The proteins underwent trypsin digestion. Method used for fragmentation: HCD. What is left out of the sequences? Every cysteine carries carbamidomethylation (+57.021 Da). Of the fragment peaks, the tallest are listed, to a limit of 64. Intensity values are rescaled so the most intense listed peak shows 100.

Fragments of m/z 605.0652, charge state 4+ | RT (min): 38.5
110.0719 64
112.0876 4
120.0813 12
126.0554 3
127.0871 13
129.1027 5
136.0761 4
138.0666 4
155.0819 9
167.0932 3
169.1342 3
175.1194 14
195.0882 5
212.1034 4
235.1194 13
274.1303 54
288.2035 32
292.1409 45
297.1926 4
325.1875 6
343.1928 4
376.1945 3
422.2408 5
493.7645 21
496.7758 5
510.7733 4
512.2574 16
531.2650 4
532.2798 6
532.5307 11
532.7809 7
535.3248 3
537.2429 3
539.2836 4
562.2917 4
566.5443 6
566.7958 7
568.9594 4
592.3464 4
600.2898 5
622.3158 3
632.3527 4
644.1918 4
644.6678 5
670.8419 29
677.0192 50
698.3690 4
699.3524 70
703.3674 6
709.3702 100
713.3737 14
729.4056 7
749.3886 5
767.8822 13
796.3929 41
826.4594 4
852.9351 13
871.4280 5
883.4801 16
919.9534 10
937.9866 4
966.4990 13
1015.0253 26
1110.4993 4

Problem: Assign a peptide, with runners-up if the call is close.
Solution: GPHPPGGLLGHGPQEMRGPQEIR (very strong)

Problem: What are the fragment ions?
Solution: 709.3702: y_20+++ | 699.3524: y_12++ | 110.0719: Imm-H | 274.1303: b_3-H2O | 677.0192: y_19+++ | 292.1409: b_3 | 796.3929: y_14++ | 288.2035: y_2 | 670.8419: y_11++ | 1015.0253: y_19++ | 493.7645: y_8++ | 883.4801: b_10 | 512.2574: y_13+++ | 175.1194: y_1 | 713.3737: b_8 | 852.9351: y_15++ | 966.4990: y_18++ | 127.0871: a_2 | 767.8822: y_13++ | 235.1194: PH internal | 532.5307: y_20++++ 13C | 155.0819: b_2 | 566.7958: y_21++++ 13C | 532.7809: y_20++++ 13C2 | 532.2798: y_20++++ | 325.1875: PGGL internal | 566.5443: y_21++++ | 422.2408: PPGGL internal | 600.2898: b_7 | 644.6678: y_18+++ | 195.0882: GH internal | 539.2836: b_12++ | 568.9594: y_15+++ | 531.2650: y_14+++ | 510.7733: b_11++ | 212.1034: PGG internal | 112.0876: Imm-R-NH3 | 937.9866: y_17++ | 826.4594: b_9 | 167.0932: GH-CO internal | 535.3248: PPGGLL internal | 622.3158: y_10++